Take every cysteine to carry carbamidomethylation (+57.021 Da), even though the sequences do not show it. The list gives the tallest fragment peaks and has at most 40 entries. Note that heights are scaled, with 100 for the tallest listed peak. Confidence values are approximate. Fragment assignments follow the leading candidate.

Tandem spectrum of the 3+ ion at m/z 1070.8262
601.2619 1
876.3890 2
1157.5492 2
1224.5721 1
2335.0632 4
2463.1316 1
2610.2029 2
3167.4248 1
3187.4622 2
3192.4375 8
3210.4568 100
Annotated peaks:
- y21, 2335.0632
- y22, 2463.1316
- y23, 2610.2029
- b5, 601.2619
- b7, 876.3890
- p, 3210.4568
First choice: CPETLFQPSFIGMESAGIHETTYNSIMK with a sodium ion in place of a proton (+21.982 Da); the site is not settled
Estimated confidence: 0.40
Alternative assignments: -

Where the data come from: The sample material stems from Mus musculus. The sample: material: sperm from caudal epididymis; time: 8 weeks old; multiplexed genotypes: Tmem232 knockout and wild type. Digestion was done with trypsin. For these measurements the instrument was timsTOF Pro. Fragments with a clear isotope pattern were recalculated as singly charged ions.